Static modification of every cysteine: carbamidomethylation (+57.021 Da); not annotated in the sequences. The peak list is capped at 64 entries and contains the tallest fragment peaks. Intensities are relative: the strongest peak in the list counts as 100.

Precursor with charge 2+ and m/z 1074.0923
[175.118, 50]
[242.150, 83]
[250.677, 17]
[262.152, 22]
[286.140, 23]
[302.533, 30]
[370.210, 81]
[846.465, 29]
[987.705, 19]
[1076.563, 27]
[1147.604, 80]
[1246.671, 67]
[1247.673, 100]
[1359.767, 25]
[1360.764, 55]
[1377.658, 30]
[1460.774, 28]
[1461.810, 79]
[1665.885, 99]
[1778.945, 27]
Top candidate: LQQLGFTIVATEGTAEILSR - 99%
Mods: none
Chemical formula: C95H159N25O31
Calculated monoisotopic mass: 2146.1634 Da
Precursor error: +3.1 ppm
Share of listed intensity explained: 61%
Bonds covered: 10 of 19
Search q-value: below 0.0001
Source protein: Carbamoyl phosphate synthase large chain (carB, A0AAJ5VEA5)
Location: 978-997
Measured neutral mass: 2146.170 Da
Residues whose order the peaks leave open: L1-Q2, L4-F6, T11-E12, G13-L18
Peak identities: 175.118 [y1], 242.150 [b2], 262.152 [y2], 370.210 [b3], 846.465 [y8], 1076.563 [y10], 1147.604 [y11], 1246.671 [y12], 1247.673 [y12 M+1], 1359.767 [y13], 1460.774 [y14]

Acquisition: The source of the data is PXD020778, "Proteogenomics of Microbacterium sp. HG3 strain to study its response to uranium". Source organism: Microbacterium sp. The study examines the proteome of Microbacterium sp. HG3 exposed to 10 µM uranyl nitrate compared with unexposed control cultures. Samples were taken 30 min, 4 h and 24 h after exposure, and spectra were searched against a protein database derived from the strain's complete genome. Digestion protease: trypsin. Instrument of acquisition: Q Exactive HF.